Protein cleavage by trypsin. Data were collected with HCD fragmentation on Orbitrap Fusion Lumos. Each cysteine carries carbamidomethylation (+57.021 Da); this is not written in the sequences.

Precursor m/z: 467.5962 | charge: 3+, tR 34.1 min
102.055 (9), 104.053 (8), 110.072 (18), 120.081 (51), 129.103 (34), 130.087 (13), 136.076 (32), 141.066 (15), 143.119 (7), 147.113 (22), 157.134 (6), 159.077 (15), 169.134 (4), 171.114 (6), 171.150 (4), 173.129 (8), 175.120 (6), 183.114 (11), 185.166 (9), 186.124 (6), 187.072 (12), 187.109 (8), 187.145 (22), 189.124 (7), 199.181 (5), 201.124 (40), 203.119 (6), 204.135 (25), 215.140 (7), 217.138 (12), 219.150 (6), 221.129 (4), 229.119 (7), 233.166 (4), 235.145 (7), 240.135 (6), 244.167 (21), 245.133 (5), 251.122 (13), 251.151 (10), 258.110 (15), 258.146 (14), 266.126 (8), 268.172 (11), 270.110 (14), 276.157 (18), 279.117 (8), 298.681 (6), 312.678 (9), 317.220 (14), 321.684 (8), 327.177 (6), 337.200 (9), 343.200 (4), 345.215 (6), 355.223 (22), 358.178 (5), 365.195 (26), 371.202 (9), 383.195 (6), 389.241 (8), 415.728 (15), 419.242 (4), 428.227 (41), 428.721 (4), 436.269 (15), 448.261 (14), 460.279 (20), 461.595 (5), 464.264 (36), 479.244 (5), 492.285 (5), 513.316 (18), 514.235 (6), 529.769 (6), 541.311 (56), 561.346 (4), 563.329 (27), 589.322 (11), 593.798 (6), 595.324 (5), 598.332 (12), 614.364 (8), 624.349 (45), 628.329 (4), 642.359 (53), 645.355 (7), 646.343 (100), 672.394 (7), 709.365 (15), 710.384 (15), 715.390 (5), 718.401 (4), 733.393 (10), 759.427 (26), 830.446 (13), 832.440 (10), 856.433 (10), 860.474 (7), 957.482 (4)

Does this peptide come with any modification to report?
No modifications to list.

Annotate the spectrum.
102.055 is E immonium; 129.103 is y1-H2O+; 130.087 is y1-NH3+; 147.113 is y1+; 258.110 is GEA internal; 258.146 is y2-H2O+; 276.157 is y2+; 312.678 is b6-H2O++; 321.684 is b6++; 371.202 is b3+; 389.241 is y3+; 428.227 is b4+; 460.279 is y4+; 461.595 is precursor-H2O+++; 513.316 is a5+; 541.311 is b5+; 589.322 is y5+; 614.364 is a6+; 624.349 is b6-H2O+; 628.329 is y6-H2O+; 642.359 is b6+; 646.343 is y6+; 759.427 is y7+; 860.474 is y8+

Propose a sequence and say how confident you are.
RVDGLTLGEAIEK
P(correct): 0.99
Further peaks fit a co-eluting peptide: GELHMIGATTFNEYRK (4+, m/z 467.48): 187.072 is b2+; 595.324 is y4+; 709.365 is y5+; 856.433 is y6+; 957.482 is y7+